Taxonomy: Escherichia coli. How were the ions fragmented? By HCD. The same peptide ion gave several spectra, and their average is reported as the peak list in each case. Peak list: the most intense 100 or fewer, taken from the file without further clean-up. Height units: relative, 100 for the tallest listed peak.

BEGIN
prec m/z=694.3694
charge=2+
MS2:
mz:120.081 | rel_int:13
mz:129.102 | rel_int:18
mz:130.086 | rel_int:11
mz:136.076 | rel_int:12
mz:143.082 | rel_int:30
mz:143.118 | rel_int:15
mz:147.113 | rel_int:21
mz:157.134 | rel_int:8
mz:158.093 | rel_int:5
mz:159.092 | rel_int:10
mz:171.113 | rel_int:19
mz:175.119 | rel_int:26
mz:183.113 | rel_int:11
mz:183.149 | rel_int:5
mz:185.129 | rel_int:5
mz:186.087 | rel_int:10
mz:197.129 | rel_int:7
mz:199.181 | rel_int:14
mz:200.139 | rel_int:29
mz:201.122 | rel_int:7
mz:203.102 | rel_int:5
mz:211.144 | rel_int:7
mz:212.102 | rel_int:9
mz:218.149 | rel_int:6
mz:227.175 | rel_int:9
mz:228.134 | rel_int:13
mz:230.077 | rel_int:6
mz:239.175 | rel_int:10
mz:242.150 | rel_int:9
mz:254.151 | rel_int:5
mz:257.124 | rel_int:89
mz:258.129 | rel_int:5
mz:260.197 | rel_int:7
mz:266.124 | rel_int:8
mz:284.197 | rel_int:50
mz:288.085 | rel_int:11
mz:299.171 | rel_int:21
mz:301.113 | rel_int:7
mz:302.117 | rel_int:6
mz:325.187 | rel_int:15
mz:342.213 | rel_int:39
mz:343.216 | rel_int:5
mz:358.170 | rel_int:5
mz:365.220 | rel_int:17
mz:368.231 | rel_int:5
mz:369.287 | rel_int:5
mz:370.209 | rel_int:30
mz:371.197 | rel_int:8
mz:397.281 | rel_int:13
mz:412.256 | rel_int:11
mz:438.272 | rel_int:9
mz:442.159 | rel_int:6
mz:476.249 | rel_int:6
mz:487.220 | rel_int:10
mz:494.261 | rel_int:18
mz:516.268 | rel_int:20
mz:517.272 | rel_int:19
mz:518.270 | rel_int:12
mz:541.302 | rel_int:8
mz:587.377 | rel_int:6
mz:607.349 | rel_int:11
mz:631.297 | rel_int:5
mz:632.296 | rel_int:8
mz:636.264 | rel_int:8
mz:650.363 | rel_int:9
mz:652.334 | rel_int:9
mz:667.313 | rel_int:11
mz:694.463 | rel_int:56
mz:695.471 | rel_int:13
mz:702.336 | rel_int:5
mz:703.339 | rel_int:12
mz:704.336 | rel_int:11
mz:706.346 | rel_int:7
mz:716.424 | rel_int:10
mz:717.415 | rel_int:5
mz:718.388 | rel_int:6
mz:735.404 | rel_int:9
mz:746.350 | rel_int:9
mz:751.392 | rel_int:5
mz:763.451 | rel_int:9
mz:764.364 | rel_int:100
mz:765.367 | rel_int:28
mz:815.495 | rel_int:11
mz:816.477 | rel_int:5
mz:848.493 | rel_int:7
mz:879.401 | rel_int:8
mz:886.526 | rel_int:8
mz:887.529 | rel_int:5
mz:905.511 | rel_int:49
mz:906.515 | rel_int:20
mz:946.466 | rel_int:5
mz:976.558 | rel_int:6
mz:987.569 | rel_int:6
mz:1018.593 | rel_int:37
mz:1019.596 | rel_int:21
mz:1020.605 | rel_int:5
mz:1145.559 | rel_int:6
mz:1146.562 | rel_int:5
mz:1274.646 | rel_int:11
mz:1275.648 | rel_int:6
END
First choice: LN(+0.98)GDTAVELDVLK
Posterior probability: 0.90
Formula: C60H102N14O23; Monoisotopic mass: 1386.7242 Da; Cleavages seen: 8 of 12
Peaks accounted for:
  147.11 y1
  129.10 y1-H2O
  1274.65 y12
  130.09 y1-NH3
  815.50 y7
  716.42 y6
  886.53 y8
  201.12 a2
  260.20 y2
  987.57 y9
  1275.65 y12 13C
  587.38 y5
  887.53 y8 13C
  717.42 y6 13C